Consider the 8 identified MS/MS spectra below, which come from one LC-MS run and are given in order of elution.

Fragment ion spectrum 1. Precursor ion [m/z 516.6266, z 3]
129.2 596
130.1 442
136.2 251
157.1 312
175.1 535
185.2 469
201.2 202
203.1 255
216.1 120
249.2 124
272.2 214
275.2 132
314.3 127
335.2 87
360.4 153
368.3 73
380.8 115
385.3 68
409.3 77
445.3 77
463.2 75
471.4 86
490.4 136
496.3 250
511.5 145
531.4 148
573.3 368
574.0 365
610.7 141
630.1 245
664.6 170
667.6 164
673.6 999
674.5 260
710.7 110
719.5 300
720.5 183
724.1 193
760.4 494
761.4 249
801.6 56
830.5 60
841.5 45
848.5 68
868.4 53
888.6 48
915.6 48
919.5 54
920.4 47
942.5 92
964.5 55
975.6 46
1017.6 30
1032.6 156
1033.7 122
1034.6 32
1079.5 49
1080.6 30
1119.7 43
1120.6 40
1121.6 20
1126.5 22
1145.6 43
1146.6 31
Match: TTSLLGSKPSLQTSK 99%
PTMs: none
Protein match: Serine/threonine-protein kinase LMTK2 (Lmtk2, Q3TYD6)
Taxon: Mus musculus
Peak labels: y1-H2O at 129.2; a2 at 175.1; b2-H2O at 185.2; b2 at 203.1; y2-H2O at 216.1; b3-H2O at 272.2; y3 at 335.2; y7 2+ at 380.8; b4-H2O at 385.3; y4 at 463.2; b6 or y11 2+ at 573.3; y12 2+ at 630.1; y13-H2O 2+ at 664.6; y13 2+ at 673.6; y14 2+ at 724.1; y7 at 760.4; y7 13C at 761.4; y8 at 888.6; y9 at 975.6; y10 at 1032.6; y10 13C at 1033.7; y11 at 1145.6; y11 13C at 1146.6

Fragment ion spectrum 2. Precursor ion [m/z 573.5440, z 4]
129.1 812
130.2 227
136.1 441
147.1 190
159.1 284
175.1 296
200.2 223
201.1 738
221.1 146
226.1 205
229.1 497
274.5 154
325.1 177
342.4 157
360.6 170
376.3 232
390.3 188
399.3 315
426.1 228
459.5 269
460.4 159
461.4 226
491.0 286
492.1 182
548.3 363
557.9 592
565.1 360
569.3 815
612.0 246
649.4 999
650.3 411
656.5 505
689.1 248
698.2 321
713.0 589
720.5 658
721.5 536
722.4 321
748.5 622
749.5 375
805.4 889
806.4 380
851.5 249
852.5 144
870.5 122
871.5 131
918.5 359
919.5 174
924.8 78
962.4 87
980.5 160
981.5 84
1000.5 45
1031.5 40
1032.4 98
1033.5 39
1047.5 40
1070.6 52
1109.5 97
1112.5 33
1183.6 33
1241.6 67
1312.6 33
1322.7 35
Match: KAPKEELASDLEEMATSSAKR 99%
PTMs: none
Protein match: Nucleolar protein 56 (Nop56, Q9D6Z1)
Taxon: Mus musculus
Peak labels: y1 at 175.1; b2 at 200.2; y6 2+ at 325.1; b6 2+ at 342.4; y4 at 461.4; y9 2+ at 491.0; y5 at 548.3; precursor-H2O 4+ at 569.3; y11 2+ at 612.0; y6 at 649.4; y6 13C at 650.3; b12 2+ at 656.5; y19 3+ at 698.2; y13 2+ at 713.0; y7 at 720.5; y14 2+ at 748.5; y8 at 851.5; y8 13C at 852.5; y17-H2O 2+ at 924.8; y9-H2O at 962.4; y9 at 980.5; y9 13C at 981.5; y10 at 1109.5

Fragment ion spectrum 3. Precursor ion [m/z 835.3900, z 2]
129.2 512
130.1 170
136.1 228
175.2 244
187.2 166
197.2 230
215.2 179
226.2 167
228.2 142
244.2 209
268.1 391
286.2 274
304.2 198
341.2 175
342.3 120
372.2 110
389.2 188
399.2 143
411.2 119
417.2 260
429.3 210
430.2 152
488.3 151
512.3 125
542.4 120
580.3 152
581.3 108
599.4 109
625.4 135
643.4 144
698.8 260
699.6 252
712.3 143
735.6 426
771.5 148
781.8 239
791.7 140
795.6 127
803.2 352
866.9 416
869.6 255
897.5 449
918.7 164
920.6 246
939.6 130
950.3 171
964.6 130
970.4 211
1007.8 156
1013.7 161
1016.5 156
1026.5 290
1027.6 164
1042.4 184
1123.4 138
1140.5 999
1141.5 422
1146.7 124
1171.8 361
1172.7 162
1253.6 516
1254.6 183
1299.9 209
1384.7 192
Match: ITAMINESTEFEER 99%
PTMs: none
Protein match: Centromere-associated protein E (Cenpe, Q6RT24)
Taxon: Mus musculus
Peak labels: y1 at 175.2; a2 at 187.2; b2-H2O at 197.2; b2 at 215.2; b3-H2O at 268.1; b3 at 286.2; y2 at 304.2; a4 at 389.2; b4-H2O at 399.2; b4 at 417.2; b5-H2O at 512.3; y4 at 580.3; y7 at 897.5; y8 at 1026.5; y8 13C at 1027.6; y9 at 1140.5; y9 13C at 1141.5; y10 at 1253.6; y10 13C at 1254.6; y11 at 1384.7

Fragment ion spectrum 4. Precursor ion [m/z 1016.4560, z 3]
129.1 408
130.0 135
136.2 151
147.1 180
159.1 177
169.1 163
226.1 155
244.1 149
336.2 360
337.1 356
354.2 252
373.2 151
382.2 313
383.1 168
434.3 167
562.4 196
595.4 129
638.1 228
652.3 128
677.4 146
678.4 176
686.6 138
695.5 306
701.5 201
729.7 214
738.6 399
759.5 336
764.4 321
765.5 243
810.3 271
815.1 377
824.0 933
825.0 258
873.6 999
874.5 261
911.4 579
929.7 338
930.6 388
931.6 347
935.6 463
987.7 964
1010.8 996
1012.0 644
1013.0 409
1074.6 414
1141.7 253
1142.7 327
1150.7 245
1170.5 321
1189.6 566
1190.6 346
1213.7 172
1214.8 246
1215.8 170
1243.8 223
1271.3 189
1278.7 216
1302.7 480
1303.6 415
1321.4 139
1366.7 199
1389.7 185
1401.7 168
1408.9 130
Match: GSEKGRADGDWDDQEVLDYFSDKESAK 99%
PTMs: none
Protein match: Bcl-2-associated transcription factor 1 (Bclaf1, Q8K019)
Taxon: Mus musculus
Peak labels: y1-H2O at 129.1; immonium Y at 136.2; y1 at 147.1; immonium W at 159.1; y4 at 434.3; y5 at 562.4; y10 2+ at 595.4; b12 2+ at 638.1; y6 at 677.4; b13 2+ at 695.5; y12 2+ at 701.5; b14 2+ at 759.5; y7 at 764.4; b15 2+ at 824.0; b16 2+ at 873.6; y8 at 911.4; b17 2+ at 929.7; b18 2+ at 987.7; precursor-H2O 3+ at 1010.8; y9 at 1074.6; b20 2+ at 1142.7; y10 at 1189.6; y10 13C at 1190.6; b22 2+ at 1243.8; y11 at 1302.7; y11 13C at 1303.6; b13 at 1389.7; y12 at 1401.7

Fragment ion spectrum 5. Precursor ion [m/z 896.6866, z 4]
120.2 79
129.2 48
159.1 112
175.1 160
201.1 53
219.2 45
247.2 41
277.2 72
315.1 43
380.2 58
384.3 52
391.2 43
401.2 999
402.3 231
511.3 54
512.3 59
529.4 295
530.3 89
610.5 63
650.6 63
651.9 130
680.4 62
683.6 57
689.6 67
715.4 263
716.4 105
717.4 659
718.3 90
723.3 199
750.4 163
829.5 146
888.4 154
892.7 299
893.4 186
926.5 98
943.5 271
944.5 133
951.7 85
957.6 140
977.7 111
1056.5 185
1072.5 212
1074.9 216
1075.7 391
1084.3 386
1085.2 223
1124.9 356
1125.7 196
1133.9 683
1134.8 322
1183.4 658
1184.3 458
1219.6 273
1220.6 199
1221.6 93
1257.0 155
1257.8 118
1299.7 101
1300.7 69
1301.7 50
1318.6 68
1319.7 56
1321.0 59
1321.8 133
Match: GSNGAFYKGFIKDVHEDSLTVVFENNWQPER 90%
PTMs: none
Protein match: RNA-binding protein FXR1 (Fxr1, Q61584)
Taxon: Mus musculus
Peak labels: immonium F at 120.2; immonium W at 159.1; y1 at 175.1; y3 2+ at 201.1; y3-NH3 at 384.3; y3 at 401.2; y3 13C at 402.3; y4-H2O at 511.3; y4-NH3 at 512.3; y4 at 529.4; y4 13C at 530.3; y9 2+ at 610.5; b18 3+ at 651.9; b7-NH3 at 680.4; y5 at 715.4; y5 13C at 716.4; b20 3+ at 723.3; y6 at 829.5; y7-NH3 at 926.5; y7 at 943.5; y7 13C at 944.5; y8 at 1072.5; b20 2+ at 1084.3; b21-H2O 2+ at 1124.9; b21 2+ at 1133.9; b22 2+ at 1183.4; y9 at 1219.6; y9 13C at 1220.6; b23 2+ at 1257.0; y10 at 1318.6; y10 13C at 1319.7

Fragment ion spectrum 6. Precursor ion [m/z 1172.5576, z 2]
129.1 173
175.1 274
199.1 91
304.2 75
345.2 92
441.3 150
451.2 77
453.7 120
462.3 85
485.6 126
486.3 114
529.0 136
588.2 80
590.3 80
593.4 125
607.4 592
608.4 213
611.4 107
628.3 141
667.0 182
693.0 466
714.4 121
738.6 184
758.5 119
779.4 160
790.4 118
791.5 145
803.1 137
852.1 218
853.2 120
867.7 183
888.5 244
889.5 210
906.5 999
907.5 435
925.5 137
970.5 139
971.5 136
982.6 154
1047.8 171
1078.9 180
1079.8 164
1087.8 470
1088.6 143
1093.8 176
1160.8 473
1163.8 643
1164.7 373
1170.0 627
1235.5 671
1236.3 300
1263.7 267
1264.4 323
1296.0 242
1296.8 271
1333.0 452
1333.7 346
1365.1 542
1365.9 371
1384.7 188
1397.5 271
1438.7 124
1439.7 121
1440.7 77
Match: GLPTLEFSDSYLDSPDFRER 90%
PTMs: none
Protein match: Rho GTPase-activating protein 42 (Arhgap42, B2RQE8)
Taxon: Mus musculus
Peak labels: y1 at 175.1; y2 at 304.2; y4-NH3 at 590.3; b6-H2O at 593.4; y4 at 607.4; y4 13C at 608.4; b6 at 611.4; y11 2+ at 693.0; b7 at 758.5; y14 2+ at 867.7; y7-H2O at 888.5; y7 at 906.5; y7 13C at 907.5; b10 at 1047.8; y18 2+ at 1087.8; precursor-H2O 2+ at 1163.8; y11 at 1384.7; b13 at 1438.7; b13 13C at 1439.7

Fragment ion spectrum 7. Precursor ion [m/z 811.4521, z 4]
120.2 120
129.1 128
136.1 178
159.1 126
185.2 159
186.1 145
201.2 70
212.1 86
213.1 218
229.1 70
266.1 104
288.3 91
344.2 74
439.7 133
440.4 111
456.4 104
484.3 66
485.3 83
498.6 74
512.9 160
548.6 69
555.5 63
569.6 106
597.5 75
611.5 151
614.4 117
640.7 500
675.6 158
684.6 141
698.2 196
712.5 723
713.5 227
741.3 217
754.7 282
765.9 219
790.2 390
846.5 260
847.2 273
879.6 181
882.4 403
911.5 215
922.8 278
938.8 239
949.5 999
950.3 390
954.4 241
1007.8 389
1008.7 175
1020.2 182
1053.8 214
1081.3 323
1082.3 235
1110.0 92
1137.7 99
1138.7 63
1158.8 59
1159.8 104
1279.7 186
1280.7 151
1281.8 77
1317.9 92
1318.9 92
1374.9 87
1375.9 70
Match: QQHFLSGLLLTELALALDPEAEGASLLHKK 99%
PTMs: none
Peak labels: immonium F at 120.2; y1-H2O or b2 2+ at 129.1; a2 at 229.1; b8 2+ at 456.4; b9 2+ at 512.9; b10 2+ at 569.6; y12 2+ at 640.7; b12 2+ at 684.6; y13 2+ at 698.2; b6 at 741.3; y14 2+ at 754.7; y15 2+ at 790.2; y16 2+ at 846.5; y17 2+ at 882.4; b8 at 911.5; y18 2+ at 938.8; y20 2+ or y10 at 1053.8; y21 2+ at 1110.0; b10 at 1137.7; b10 13C at 1138.7; y12 at 1279.7; y12 13C at 1280.7

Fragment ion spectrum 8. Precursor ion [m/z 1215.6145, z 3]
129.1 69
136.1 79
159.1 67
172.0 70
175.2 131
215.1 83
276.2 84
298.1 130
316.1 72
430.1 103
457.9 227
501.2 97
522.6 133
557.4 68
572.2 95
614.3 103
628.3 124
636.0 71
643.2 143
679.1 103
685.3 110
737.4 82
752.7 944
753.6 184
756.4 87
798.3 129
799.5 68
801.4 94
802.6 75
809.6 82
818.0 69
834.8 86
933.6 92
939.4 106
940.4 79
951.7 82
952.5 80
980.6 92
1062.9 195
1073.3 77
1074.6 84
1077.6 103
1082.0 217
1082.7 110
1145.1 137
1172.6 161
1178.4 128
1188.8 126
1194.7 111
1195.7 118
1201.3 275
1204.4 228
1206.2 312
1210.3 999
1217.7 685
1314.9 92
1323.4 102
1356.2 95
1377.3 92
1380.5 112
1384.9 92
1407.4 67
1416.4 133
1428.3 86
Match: [Acetyl]-ATTSGPAGIAMGSVGSLLERQDFSPEELRAALAGSR 99%
PTMs: acetylation on the N-terminus
Protein match: NEDD4-binding protein 3 (N4bp3, Q8C7U1)
Taxon: Mus musculus
Peak labels: y1 at 175.2; b2 at 215.1; b3-H2O at 298.1; b3 at 316.1; y9 2+ at 457.9; y10 2+ at 522.6; b7 at 628.3; y13 2+ at 679.1; b8 at 685.3; y14 2+ at 752.7; b9 at 798.3; y8 at 801.4; y23 3+ at 834.8; y19 2+ at 1073.3; b23 2+ at 1145.1; y11 at 1172.6; b24 2+ at 1188.8; y25 2+ at 1323.4

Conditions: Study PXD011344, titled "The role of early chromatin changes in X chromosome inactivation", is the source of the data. Source organism: Mus musculus. The study examines the order of chromatin and transcription changes during X chromosome loss of activity, induced by doxycycline-driven Xist expression in female mouse embryonic stem cells. To find HDAC3 interaction partners, anti-FLAG immunoprecipitations from endogenously 3xFLAG-tagged HDAC3 cells were compared with untagged parental cells by label-free mass spectrometry, in five replicates each. Conditions of this sample: strain: TX1072 female embryonic stem cell line or derived clone; material: embryonic stem cell nuclear extract; extract: anti-FLAG immunoprecipitation, on-bead digest. The digestion used trypsin. Acquired on Orbitrap Fusion with HCD. Expect fragment mass errors of up to 0.5 m/z.